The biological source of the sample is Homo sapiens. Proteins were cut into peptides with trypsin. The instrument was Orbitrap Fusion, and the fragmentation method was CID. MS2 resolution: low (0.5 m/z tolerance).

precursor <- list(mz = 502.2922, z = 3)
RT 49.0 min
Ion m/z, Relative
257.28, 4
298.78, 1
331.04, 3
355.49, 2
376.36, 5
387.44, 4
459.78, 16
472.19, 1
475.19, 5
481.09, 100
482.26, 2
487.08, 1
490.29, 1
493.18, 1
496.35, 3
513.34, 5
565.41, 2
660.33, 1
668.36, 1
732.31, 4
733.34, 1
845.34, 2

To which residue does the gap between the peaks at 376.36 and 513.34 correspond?
The peaks are 136.98 apart, matching histidine (H) with residue mass 137.06.

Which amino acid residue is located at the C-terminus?
Lysine, i.e. K.

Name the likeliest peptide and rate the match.
[TMT6plex]-M[Oxidation]ILEIM[Oxidation]HK[TMT6plex] (0.99)

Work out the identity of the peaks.
513.34 (y(2)), 376.36 (y(1)), 732.31 (b(4)), 387.44 (y(4)^2+), 257.28 (y(2)^2+), 845.34 (b(5)), 490.29 (b(2)), 733.34 (b(4) isotope)

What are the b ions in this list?
b2, b4 and b5.

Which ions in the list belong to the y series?
y1, y2 and y4.

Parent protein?
Insulin-like growth factor 2 mRNA-binding protein 1 (IGF2BP1, Q9NZI8), residues 259 to 266.

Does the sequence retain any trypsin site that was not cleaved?
The peptide contains none.